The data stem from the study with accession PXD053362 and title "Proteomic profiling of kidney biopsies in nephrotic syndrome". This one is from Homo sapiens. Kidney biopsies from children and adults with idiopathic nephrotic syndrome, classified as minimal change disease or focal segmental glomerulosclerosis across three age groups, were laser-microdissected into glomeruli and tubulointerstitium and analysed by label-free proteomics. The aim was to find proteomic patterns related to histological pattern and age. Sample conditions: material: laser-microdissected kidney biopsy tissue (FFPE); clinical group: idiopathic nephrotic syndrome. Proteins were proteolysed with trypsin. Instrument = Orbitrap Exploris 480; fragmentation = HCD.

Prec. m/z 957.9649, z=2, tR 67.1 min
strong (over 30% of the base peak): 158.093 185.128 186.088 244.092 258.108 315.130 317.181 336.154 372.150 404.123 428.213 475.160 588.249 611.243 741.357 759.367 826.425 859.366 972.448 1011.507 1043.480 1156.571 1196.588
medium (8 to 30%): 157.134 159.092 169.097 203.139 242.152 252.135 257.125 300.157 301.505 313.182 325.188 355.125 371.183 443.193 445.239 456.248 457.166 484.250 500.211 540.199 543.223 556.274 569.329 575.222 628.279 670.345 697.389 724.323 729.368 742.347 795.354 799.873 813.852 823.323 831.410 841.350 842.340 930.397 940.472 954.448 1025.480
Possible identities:
* IADQC[Carbamidomethyl]PSSLAIQENANAL, probability 99%
Calculated monoisotopic mass: 1913.9153 Da; Precursor mass error: -0.0 ppm; Bond coverage: 10 of 17; Protein match: Fructose-bisphosphate aldolase B (ALDOB, P05062); Residues: 154-171; Species: Homo sapiens; Precursor neutral mass: 1913.915 Da; Cleavage: one end was not made by the enzyme; Residues the ladder does not order: I1-A2, P6-S8, Q12-A15, A17-L18
Peak labels:
m/z 1043.480: b_10
m/z 588.249: b_5
m/z 317.181: y_3
m/z 185.128: b_2
m/z 741.357: y_7-H2O
m/z 972.448: b_9
m/z 428.213: b_4
m/z 1156.571: b_11
m/z 372.150: QEN internal
m/z 859.366: b_8
m/z 475.160: ADQC[Carbamidomethyl] internal
m/z 404.123: DQC[Carbamidomethyl] internal
m/z 759.367: y_7
m/z 315.130: ADQ internal
m/z 569.329: PSSLAI internal
m/z 157.134: a_2
m/z 1025.480: b_10-H2O
m/z 203.139: y_2
m/z 742.347: y_7-NH3
m/z 954.448: b_9-H2O
m/z 456.248: PSSLA internal
m/z 257.125: ANA internal
m/z 443.193: QENA internal
m/z 300.157: b_3
m/z 841.350: b_8-H2O
m/z 842.340: b_8-NH3